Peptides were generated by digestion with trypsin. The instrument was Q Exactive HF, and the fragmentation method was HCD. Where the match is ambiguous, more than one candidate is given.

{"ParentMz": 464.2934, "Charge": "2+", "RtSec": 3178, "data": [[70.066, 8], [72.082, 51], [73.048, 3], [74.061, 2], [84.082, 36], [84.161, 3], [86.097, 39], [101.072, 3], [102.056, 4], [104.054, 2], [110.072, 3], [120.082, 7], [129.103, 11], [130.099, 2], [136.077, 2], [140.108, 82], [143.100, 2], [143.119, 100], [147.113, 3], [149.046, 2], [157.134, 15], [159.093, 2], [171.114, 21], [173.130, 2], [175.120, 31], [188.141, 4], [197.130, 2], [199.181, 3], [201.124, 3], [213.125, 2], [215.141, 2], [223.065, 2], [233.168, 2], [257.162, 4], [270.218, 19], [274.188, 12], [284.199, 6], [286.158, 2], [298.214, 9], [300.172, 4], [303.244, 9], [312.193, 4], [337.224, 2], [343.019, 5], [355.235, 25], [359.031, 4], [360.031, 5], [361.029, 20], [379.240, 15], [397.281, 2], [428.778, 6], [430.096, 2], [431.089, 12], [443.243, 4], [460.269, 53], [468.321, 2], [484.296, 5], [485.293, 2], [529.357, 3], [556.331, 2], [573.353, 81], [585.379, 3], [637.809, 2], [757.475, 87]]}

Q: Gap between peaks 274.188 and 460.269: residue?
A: The distance between the peaks is 186.081, which fits the residue mass of tryptophan (W), 186.079.

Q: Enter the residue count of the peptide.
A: 7 residues long.

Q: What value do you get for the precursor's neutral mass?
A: Multiplying (m/z − 1.00728) by 2 gives a neutral mass of 926.572 Da.

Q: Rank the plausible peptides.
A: AVK(+56.03)LWVR [probable]

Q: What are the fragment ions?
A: 175.120 -> y1, 274.188 -> y2, 460.269 -> y3, 573.353 -> y4, 757.475 -> y5, 379.240 -> y5++, 428.778 -> y6++, 171.114 -> b2, 355.235 -> b3, 468.321 -> b4, 257.162 -> y2-NH3, 443.243 -> y3-NH3, 556.331 -> y4-NH3, 337.224 -> b3-H2O, 143.119 -> a2, 270.218 -> int. K(+56.03)L-CO, 284.199 -> int. VK(+56.03), 286.158 -> int. WV, 298.214 -> int. K(+56.03)L, 300.172 -> int. LW, 397.281 -> int. VK(+56.03)L, 484.296 -> int. K(+56.03)LW, 72.082 -> immonium V, 86.097 -> immonium L/I, 159.093 -> immonium W